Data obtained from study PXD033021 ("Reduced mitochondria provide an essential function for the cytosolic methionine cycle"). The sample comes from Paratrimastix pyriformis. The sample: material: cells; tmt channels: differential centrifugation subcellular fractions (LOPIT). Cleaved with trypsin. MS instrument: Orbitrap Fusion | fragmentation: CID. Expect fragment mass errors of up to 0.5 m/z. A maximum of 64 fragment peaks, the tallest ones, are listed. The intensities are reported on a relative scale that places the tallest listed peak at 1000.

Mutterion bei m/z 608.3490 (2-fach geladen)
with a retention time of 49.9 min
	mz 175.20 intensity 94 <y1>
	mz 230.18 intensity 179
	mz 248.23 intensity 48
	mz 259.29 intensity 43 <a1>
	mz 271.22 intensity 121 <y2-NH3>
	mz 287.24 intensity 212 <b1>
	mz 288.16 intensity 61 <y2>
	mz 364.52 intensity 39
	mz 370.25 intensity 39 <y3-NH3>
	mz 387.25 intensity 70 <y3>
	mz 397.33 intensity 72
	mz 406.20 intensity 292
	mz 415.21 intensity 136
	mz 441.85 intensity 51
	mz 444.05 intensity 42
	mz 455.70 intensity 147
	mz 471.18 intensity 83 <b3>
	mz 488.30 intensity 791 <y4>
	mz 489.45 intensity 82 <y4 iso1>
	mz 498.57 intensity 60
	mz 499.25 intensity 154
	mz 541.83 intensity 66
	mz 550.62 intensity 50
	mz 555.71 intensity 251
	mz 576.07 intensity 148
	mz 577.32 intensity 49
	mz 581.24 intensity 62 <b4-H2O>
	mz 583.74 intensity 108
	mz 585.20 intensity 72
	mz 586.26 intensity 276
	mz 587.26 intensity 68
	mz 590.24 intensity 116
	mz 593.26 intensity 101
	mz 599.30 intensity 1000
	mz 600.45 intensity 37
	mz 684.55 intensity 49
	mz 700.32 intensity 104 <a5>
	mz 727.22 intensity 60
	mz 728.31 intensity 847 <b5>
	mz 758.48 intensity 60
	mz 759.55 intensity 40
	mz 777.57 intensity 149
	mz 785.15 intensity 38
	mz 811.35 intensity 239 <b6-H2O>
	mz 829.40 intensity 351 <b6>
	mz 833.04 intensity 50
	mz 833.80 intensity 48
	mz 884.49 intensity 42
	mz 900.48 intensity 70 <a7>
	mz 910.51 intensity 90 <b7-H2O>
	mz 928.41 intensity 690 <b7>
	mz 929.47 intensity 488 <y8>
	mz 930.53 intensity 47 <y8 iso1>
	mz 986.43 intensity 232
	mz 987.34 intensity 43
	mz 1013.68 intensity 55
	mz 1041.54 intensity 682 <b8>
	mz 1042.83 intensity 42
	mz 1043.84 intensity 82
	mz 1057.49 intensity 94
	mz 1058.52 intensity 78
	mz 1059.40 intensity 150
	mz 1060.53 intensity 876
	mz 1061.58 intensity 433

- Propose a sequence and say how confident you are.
  [TMT6plex]-GPSQETVIR
Chance of being right: 0.99

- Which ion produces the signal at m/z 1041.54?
  Peak m/z 1041.54 -> b8: the first 8 residues (GPSQETVI), charge 1+.

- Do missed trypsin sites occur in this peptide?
  No.